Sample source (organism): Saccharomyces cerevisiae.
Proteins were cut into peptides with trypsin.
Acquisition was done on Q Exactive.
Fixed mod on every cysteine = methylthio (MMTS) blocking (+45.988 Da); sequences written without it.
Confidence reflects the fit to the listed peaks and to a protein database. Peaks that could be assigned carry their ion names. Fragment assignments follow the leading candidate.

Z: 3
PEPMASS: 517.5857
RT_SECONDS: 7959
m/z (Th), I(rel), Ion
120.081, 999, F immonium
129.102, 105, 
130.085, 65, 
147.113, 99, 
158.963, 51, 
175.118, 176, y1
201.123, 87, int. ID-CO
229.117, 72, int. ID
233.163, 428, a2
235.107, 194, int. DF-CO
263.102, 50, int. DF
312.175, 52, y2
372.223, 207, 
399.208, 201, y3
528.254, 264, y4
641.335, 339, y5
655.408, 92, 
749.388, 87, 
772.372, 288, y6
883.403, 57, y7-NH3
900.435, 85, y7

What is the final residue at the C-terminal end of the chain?
It is arginine (R).

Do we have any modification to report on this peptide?
No reportable modification.

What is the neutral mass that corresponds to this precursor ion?
Taking the proton mass 1.00728 off the m/z and then multiplying by 3 gives 1549.735 Da.

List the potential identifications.
  FIDFQQMIESHR [0.99]